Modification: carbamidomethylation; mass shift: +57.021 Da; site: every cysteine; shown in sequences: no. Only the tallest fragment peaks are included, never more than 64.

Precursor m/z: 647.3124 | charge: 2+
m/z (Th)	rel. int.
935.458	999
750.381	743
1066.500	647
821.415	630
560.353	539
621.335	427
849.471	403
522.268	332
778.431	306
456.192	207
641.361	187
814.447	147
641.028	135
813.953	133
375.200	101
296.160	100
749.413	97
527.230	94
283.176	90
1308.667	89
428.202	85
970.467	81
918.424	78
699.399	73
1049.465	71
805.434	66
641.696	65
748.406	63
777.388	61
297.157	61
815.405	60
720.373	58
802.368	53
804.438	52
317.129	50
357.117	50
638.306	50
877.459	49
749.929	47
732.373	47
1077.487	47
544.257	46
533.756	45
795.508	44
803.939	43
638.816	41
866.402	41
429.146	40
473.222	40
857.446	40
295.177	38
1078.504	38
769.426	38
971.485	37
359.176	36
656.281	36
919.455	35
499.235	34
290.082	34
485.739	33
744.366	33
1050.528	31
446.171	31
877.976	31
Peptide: AGVMNAEVFEAR
Est. probability: 0.90
Runners-up: none close
Modified residues: none
Chemical formula: C55H88N16O18S
Calculated monoisotopic mass: 1292.6183 Da
Share of listed intensity explained: 55%
Backbone bonds with an ion: 7 of 11
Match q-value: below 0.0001
Protein's organism: Myxococcus xanthus
Measured neutral mass: 1292.610 Da
Fragment annotation: [(317.13, "internal MNA"), (359.18, "b4"), (375.20, "y3"), (446.17, "internal MNAE"), (456.19, "b5-NH3"), (473.22, "b5"), (522.27, "y4"), (527.23, "b6-NH3"), (533.76, "y9²⁺"), (544.26, "b6"), (621.34, "y5"), (638.31, "prec-H2O²⁺"), (656.28, "b7-NH3"), (732.37, "y6-H2O"), (750.38, "y6"), (821.42, "y7"), (918.42, "y8-NH3"), (935.46, "y8"), (1049.47, "y9-NH3"), (1066.50, "y9")]

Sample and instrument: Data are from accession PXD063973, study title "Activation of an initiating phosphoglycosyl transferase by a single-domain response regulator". Sample species: Myxococcus xanthus DK 1622. Sample details: strain: DK1622 background; material: cells. Digestion of the proteins employed trypsin. Measured on Orbitrap Exploris 480 (HCD).